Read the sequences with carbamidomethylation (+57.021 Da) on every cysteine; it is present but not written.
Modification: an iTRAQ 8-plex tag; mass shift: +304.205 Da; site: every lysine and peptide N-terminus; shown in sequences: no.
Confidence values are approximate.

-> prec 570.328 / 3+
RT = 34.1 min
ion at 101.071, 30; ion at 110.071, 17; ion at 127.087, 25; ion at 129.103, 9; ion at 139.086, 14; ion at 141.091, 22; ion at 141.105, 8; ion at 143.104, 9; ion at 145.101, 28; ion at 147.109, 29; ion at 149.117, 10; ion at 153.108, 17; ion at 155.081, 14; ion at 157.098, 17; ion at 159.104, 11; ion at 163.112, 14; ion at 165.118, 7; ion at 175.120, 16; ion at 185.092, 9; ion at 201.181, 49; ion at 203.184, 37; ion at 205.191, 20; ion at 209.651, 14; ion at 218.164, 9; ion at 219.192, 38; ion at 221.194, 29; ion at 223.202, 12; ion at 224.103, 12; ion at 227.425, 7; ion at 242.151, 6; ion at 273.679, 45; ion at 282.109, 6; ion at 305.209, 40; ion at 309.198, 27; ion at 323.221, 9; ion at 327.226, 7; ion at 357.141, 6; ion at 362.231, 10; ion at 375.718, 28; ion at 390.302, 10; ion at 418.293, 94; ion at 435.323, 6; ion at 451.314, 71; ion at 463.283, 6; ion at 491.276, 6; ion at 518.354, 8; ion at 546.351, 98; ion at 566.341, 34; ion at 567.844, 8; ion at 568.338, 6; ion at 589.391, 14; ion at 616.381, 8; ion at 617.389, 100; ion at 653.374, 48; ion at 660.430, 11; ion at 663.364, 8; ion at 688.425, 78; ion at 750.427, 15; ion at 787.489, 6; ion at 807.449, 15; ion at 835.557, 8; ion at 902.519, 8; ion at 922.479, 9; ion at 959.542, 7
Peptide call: LQAAVDGPSDK (confidence 99%)
Modifications: only the fixed ones; Formula: C60[13C]14H125N19[15N]2O24; Explained intensity: 57%; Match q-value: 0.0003
Peak identities:
ion at 101.071, 30 (imm. Q); ion at 110.071, 17 (n/a); ion at 127.087, 25 (GP-CO internal); ion at 129.103, 9 (n/a); ion at 139.086, 14 (n/a); ion at 141.091, 22 (n/a); ion at 141.105, 8 (n/a); ion at 143.104, 9 (n/a); ion at 145.101, 28 (n/a); ion at 147.109, 29 (n/a); ion at 149.117, 10 (n/a); ion at 153.108, 17 (n/a); ion at 155.081, 14 (GP internal); ion at 157.098, 17 (PS-CO internal); ion at 159.104, 11 (n/a); ion at 163.112, 14 (n/a); ion at 165.118, 7 (n/a); ion at 175.120, 16 (n/a); ion at 185.092, 9 (PS internal); ion at 201.181, 49 (n/a); ion at 203.184, 37 (n/a); ion at 205.191, 20 (n/a); ion at 209.651, 14 (n/a); ion at 218.164, 9 (n/a); ion at 219.192, 38 (n/a); ion at 221.194, 29 (n/a); ion at 223.202, 12 (n/a); ion at 224.103, 12 (n/a); ion at 227.425, 7 (n/a); ion at 242.151, 6 (AAV internal); ion at 273.679, 45 (n/a); ion at 282.109, 6 (n/a); ion at 305.209, 40 (cleaved tag); ion at 309.198, 27 (n/a); ion at 323.221, 9 (n/a); ion at 327.226, 7 (n/a); ion at 357.141, 6 (DGPS internal); ion at 362.231, 10 (n/a); ion at 375.718, 28 (y4 2+); ion at 390.302, 10 (a1); ion at 418.293, 94 (b1); ion at 435.323, 6 (n/a); ion at 451.314, 71 (y1); ion at 463.283, 6 (n/a); ion at 491.276, 6 (n/a); ion at 518.354, 8 (a2); ion at 546.351, 98 (b2); ion at 566.341, 34 (y2); ion at 567.844, 8 (n/a); ion at 568.338, 6 (n/a); ion at 589.391, 14 (a3); ion at 616.381, 8 (n/a); ion at 617.389, 100 (b3); ion at 653.374, 48 (y3); ion at 660.430, 11 (a4); ion at 663.364, 8 (n/a); ion at 688.425, 78 (b4); ion at 750.427, 15 (y4); ion at 787.489, 6 (b5); ion at 807.449, 15 (y5); ion at 835.557, 8 (n/a); ion at 902.519, 8 (b6); ion at 922.479, 9 (y6); ion at 959.542, 7 (b7)

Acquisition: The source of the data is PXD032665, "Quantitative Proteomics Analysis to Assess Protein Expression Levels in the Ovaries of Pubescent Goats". The sample was obtained from Capra hircus. Conditions of this sample: strain: Anhui white goat; material: ovary; itraq mix: prepubertal and pubertal ovaries. Digestion was done with trypsin. The spectra were recorded on Q Exactive HF.